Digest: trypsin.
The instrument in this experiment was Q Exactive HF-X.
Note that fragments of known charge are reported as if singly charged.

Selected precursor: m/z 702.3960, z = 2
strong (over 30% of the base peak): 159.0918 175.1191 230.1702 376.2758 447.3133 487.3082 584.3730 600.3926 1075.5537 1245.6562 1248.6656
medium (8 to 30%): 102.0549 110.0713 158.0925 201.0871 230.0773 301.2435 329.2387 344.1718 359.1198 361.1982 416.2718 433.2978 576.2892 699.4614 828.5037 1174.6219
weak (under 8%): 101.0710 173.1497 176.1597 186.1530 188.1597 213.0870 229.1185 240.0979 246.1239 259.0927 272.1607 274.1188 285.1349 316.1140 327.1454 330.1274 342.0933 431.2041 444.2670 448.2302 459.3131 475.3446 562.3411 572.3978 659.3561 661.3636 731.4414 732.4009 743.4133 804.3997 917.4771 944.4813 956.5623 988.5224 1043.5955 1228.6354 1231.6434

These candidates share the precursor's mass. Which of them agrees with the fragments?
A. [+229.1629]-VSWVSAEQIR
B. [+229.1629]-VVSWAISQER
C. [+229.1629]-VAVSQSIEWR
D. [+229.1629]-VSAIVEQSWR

Candidate D. Tally of matched b and y ions: 5 for A, 3 for B, 5 for C and 16 for D.

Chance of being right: 99%
Fragment ions:
- whole tag, 230.1702
- immonium W, 159.0918
- y1, 175.1191
- b4, 600.3926
- y9, 1075.5537
- b3, 487.3082
- a1, 301.2435
- b5, 699.4614
- b1, 329.2387
- y4, 576.2892
- b6, 828.5037
- b2, 416.2718
- y2-NH3, 344.1718
- y1-NH3, 158.0925
- immonium E, 102.0549
- y2, 361.1982
- int SAI, 272.1607
- int SW, 274.1188
- y6, 804.3997
- b7, 956.5623
- y8, 988.5224
- immonium Q, 101.0710
- a3, 459.3131
- y7, 917.4771
- int SW-CO, 246.1239
- int VE, 229.1185
- a4, 572.3978
- y3-NH3, 431.2041
- b8, 1043.5955
- y3, 448.2302